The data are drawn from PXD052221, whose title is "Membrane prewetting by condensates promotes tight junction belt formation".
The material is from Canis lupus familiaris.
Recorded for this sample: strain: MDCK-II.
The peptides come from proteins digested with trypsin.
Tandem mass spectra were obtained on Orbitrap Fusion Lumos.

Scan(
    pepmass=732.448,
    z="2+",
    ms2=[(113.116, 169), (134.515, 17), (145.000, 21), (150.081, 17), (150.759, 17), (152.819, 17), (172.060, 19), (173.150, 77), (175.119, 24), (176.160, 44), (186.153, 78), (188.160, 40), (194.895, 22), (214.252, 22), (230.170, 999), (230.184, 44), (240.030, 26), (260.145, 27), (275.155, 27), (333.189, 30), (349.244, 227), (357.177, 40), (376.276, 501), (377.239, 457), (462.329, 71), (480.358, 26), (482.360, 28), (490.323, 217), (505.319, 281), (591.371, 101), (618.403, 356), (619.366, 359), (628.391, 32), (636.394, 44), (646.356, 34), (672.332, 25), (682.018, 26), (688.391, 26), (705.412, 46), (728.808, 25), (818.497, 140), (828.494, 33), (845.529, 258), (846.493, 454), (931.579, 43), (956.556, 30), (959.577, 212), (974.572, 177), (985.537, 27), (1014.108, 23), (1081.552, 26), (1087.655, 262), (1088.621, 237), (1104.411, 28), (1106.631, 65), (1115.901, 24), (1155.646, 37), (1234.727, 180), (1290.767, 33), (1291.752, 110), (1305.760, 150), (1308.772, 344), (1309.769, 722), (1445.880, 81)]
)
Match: (tmt)-FLENLLEK(tmt)
ID confidence: 0.99
Mods: a TMT 6/10/11-plex tag on the N-terminus and a TMT 6/10/11-plex tag on K8; Monoisotopic mass: 1462.8801 Da; Protein match: DnaJ heat shock protein family (Hsp40) member C13 (DNAJC13, A0A8C0Z3Q4); Position in protein: 507-514; Order not fixed by the main ion series: N4-L5
What each peak is: {"cleaved tag": 230.170, "y1": 376.276, "b1": 377.239, "b5": 846.493, "b3": 619.366, "y3": 618.403, "y2": 505.319, "y7": 1087.655, "y5": 845.529, "b7": 1088.621, "a1": 349.244, "b2": 490.323, "b6": 959.577, "y6": 974.572, "a5": 818.497, "a3": 591.371, "a2": 462.329, "a6": 931.579, "internal LEN": 357.177, "y6-H2O": 956.556}